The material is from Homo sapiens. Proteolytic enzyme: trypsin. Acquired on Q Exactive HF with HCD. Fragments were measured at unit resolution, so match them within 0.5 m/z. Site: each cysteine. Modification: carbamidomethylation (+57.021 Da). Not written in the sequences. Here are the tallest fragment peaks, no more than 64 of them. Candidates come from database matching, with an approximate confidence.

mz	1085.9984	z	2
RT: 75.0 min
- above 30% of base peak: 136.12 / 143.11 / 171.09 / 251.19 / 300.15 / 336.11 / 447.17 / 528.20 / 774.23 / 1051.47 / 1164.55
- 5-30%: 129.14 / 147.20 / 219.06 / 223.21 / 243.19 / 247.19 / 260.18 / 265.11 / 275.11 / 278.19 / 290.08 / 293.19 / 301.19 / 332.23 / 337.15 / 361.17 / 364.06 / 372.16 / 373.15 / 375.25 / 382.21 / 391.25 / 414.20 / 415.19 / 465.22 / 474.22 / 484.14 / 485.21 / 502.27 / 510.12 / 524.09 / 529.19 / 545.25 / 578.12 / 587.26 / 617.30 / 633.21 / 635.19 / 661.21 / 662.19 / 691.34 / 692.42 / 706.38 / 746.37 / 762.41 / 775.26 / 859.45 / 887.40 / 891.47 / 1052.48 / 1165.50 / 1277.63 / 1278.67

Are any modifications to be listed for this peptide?
Nope.

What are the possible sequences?
GIEYGDMQLICEAYHLMK (prob. 0.99)

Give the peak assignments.
y1-H2O (129.14) | Imm-Y (136.12) | a2 (143.11) | y1 (147.20) | b2 (171.09) | y2-H2O (260.18) | y2 (278.19) | b3 (300.15) | y3 (391.25) | b5-H2O (502.27) | y4 (528.20) | y4 M+1 (529.19) | b6-H2O (617.30) | b6 (635.19) | y5 (691.34) | y5 M+1 (692.42) | y6 (762.41) | y7 (891.47) | y8 (1051.47) | y8 M+1 (1052.48) | y9 (1164.55) | y9 M+1 (1165.50) | y10 (1277.63) | y10 M+1 (1278.67)